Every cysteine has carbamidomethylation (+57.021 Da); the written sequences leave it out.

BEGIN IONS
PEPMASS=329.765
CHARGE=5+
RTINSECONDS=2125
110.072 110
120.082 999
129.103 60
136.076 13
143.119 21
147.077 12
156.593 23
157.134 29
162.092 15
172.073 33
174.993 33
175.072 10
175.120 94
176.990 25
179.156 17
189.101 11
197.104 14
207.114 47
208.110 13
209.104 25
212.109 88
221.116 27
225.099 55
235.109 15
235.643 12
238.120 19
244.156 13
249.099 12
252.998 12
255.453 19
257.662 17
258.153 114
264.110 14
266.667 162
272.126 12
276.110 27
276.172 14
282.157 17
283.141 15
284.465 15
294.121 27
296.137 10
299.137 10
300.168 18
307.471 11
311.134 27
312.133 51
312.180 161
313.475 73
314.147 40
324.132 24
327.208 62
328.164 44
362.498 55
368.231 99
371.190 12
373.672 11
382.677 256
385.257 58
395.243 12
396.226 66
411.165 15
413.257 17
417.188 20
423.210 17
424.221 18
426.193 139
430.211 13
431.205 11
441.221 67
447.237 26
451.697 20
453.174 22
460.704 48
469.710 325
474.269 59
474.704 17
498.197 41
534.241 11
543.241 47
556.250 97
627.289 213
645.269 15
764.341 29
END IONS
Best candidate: FKNGLFSSHADEHR (99%)
Chemical formula: C72H105N23O22
Taxon: Homo sapiens
Observed mass: 1643.789 Da
Residues the ladder does not order: F1-K2, N3-G4
Annotation: 175.120 [y1] | 312.180 [y2] | 156.593 [y2(2+)] | 441.221 [y3] | 221.116 [y3(2+)] | 556.250 [y4] | 627.289 [y5] | 314.147 [y5(2+)] | 764.341 [y6] | 382.677 [y6(2+)] | 255.453 [y6(3+)] | 426.193 [y7(2+)] | 284.465 [y7(3+)] | 469.710 [y8(2+)] | 313.475 [y8(3+)] | 543.241 [y9(2+)] | 362.498 [y9(3+)] | 276.172 [b2] | 447.237 [b4] | 423.210 [y3-H2O] | 212.109 [y3-H2O(2+)] | 373.672 [y6-H2O(2+)] | 417.188 [y7-H2O(2+)] | 460.704 [y8-H2O(2+)] | 534.241 [y9-H2O(2+)] | 430.211 [b4-NH3] | 147.077 [int(SS-CO)] | 172.073 [int(NG)] | 175.072 [int(SS)] | 197.104 [int(SH-CO)] | 207.114 [int(FS-CO)] | 209.104 [int(HA)] | 225.099 [int(SH)] | 235.109 [int(FS)] | 294.121 [int(SSH-H2O)] | 296.137 [int(SHA)] | 300.168 [int(KNG)] | 312.133 [int(SSH)] | 324.132 [int(HAD)] | 411.165 [int(SHAD)] | 453.174 [int(HADE)] | 110.072 [H immonium] | 120.082 [F immonium]

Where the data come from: The material is from Homo sapiens. Proteolysis: trypsin. Method used for fragmentation: HCD.